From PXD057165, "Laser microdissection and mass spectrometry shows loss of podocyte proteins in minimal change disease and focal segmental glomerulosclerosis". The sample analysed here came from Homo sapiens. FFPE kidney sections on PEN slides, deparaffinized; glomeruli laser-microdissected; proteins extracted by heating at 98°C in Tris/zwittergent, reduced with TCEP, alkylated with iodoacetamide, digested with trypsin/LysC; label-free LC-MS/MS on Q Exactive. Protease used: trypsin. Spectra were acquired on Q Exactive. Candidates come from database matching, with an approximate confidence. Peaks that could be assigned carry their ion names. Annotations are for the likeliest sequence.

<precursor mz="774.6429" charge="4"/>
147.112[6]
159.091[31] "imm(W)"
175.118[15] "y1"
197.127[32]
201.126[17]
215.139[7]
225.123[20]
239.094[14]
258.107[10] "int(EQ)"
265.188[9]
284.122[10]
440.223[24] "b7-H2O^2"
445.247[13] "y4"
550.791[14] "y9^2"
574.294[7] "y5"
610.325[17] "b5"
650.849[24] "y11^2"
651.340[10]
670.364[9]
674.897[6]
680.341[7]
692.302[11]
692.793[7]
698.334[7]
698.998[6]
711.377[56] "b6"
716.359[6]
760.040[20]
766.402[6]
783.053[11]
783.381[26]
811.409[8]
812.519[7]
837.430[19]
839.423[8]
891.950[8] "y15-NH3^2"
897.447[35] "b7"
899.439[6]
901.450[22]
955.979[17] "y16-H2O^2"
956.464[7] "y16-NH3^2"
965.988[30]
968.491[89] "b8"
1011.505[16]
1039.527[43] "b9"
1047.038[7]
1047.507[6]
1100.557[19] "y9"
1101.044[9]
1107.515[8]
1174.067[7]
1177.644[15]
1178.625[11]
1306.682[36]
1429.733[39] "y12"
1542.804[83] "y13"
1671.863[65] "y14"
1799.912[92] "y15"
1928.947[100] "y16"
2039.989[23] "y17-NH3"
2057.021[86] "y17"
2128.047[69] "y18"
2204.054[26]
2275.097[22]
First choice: RPEQVTWAAQEQELESLREQLEGVNR
How sure: 0.99
Close rivals: n/a
Calculated mass: 3094.5432 Da
Error: -0.2 ppm
Bonds covered: 15 of 25
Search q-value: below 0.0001
Protein match: Coiled-coil domain-containing protein 22 (CCDC22, O60826)
Residues: 321-346